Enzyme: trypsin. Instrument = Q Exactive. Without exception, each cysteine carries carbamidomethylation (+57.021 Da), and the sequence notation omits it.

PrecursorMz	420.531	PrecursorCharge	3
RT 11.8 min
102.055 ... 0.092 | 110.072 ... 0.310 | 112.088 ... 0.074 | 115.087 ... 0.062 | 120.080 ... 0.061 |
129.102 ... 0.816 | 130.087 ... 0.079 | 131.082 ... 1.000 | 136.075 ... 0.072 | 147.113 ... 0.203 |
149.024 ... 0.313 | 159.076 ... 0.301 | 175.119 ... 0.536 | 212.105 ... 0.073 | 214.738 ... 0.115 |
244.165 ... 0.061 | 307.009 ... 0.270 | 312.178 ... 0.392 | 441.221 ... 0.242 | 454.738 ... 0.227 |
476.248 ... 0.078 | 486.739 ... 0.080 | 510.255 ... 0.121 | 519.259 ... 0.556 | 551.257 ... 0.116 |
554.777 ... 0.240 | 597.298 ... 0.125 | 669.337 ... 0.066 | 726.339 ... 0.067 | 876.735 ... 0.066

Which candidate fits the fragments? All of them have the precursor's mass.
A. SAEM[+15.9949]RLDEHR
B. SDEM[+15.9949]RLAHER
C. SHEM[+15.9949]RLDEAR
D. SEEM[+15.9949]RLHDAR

The answer is A, SAEM[+15.9949]RLDEHR.

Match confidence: near certain, 99%
Explained peaks: 102.055 = imm E | 110.072 = imm H | 112.088 = imm R-NH3 | 131.082 = a2 | 159.076 = b2 | 175.119 = y1 | 312.178 = y2 | 441.221 = y3 | 454.738 = y7-CH4SO^2 | 486.739 = y7^2 | 519.259 = y8-CH4SO^2 | 551.257 = y8^2 | 669.337 = y5